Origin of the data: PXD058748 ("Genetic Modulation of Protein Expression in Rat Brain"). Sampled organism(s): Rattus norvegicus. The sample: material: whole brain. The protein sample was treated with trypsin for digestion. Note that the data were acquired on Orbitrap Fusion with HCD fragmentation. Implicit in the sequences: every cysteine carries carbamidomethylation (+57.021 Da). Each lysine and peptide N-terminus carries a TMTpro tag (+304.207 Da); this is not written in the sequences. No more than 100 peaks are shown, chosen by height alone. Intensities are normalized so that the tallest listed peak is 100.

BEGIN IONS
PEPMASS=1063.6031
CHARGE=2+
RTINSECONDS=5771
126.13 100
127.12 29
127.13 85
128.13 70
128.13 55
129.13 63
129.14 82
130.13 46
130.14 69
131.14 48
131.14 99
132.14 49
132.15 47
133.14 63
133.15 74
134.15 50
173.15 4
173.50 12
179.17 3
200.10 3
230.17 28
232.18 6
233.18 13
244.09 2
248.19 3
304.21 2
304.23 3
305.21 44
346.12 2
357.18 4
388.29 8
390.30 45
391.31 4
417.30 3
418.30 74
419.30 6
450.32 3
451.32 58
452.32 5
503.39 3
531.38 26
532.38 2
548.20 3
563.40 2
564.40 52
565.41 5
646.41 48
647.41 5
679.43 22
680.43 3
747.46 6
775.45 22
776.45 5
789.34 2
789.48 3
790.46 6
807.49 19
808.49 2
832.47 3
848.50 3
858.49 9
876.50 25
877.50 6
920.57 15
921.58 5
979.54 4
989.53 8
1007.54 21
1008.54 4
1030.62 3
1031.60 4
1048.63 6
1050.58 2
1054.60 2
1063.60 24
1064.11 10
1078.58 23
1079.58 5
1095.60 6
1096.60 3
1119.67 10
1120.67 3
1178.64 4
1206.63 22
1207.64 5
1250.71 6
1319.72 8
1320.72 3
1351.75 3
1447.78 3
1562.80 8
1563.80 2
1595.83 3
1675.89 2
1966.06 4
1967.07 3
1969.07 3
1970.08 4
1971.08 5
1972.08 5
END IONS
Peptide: IIDETMAQLQDLK, 99%
Modified residues: only the fixed ones
Formula: C81[13C]14H162N18[15N]4O29S
Precursor error: -1.6 ppm
Matched intensity: 93%
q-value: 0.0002
Measured neutral mass: 2125.192 Da
Labelled peaks: 451.32: y1, 564.40: y2, 679.43: y3, 807.49: y4, 920.57: y5, 1048.63: y6, 1119.67: y7, 1250.71: y8, 1351.75: y9, 1595.83: y11, 418.30: b1, 531.38: b2, 646.41: b3, 775.45: b4, 876.50: b5, 1007.54: b6, 1078.58: b7, 1206.63: b8, 1319.72: b9, 1447.78: b10, 1562.80: b11, 1675.89: b12, 789.48: y4-H2O, 790.46: y4-NH3, 1030.62: y6-H2O, 1031.60: y6-NH3, 858.49: b5-H2O, 989.53: b6-H2O, 390.30: a1, 503.39: a2, 747.46: a4, 848.50: a5, 979.54: a6, 1050.58: a7, 1178.64: a8, 1054.60: p-H2O++, 1063.60: p++, 200.10: internal AQ, 244.09: internal QD, 346.12: internal DET, 357.18: internal LQD, 305.21: intact tag, 126.13: tag reporter, 127.12: tag reporter, 127.13: tag reporter, 128.13: tag reporter, 128.13: tag reporter, 129.13: tag reporter, 129.14: tag reporter, 130.13: tag reporter, 130.14: tag reporter, 131.14: tag reporter, 131.14: tag reporter, 132.14: tag reporter, 132.15: tag reporter, 133.14: tag reporter, 133.15: tag reporter, 134.15: tag reporter, 391.31: a1 isotope, 419.30: b1 isotope, 452.32: y1 isotope, 532.38: b2 isotope, 565.41: y2 isotope, 647.41: b3 isotope, 680.43: y3 isotope, 776.45: b4 isotope, 808.49: y4 isotope, 877.50: b5 isotope, 921.58: y5 isotope, 1008.54: b6 isotope, 1064.11: p++ isotope, 1079.58: b7 isotope, 1120.67: y7 isotope, 1207.64: b8 isotope, 1320.72: b9 isotope, 1563.80: b11 isotope